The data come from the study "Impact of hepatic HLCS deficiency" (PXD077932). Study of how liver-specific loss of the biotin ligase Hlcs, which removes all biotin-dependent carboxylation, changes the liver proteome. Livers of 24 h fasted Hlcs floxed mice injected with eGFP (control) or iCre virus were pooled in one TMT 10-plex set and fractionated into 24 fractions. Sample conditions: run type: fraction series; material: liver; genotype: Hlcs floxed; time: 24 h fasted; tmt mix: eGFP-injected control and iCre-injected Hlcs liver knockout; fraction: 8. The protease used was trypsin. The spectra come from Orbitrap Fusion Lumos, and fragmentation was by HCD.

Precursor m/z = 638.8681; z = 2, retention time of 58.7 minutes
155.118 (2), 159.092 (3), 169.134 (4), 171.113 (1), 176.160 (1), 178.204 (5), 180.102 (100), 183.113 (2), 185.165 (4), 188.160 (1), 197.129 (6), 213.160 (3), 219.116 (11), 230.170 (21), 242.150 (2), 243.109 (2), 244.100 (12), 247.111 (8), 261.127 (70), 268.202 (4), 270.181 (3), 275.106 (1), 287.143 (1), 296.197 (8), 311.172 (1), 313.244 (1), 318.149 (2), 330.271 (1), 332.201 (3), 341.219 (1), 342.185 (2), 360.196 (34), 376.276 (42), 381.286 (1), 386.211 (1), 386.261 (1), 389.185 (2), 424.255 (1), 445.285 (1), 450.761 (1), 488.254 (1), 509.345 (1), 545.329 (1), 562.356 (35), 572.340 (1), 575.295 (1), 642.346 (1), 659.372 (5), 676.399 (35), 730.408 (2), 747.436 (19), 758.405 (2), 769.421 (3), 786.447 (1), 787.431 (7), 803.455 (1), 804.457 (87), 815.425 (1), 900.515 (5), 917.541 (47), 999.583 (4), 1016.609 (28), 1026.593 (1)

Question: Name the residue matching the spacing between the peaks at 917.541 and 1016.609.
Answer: The spacing of 99.068 matches valine (V), whose residue mass is 99.068.

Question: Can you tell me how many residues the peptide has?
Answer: It has 9 residues.

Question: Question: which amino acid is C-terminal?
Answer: K, lysine.

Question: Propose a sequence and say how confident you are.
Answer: IM[Oxidation]VLGANWK[TMT6plex]
Probability: 0.99

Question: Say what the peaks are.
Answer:
376.276	y1+
562.356	y2+
676.399	y3+
747.436	y4+
804.457	y5+
917.541	y6+
1016.609	y7+
261.127	b2+
360.196	b3+
545.329	y2-NH3+
659.372	y3-NH3+
730.408	y4-NH3+
787.431	y5-NH3+
900.515	y6-NH3+
450.761	y6-NH3++
999.583	y7-NH3+
197.129	b2-CH4SO+
296.197	b3-CH4SO+
342.185	b3-H2O+
332.201	a3+
171.113	internal LG
185.165	internal VL-CO
213.160	internal VL
219.116	internal M[Oxidation]V-CO
242.150	internal LGA
243.109	internal GAN
247.111	internal M[Oxidation]V
270.181	internal VLG
341.219	internal VLGA
159.092	imm(W)
230.170	tag ion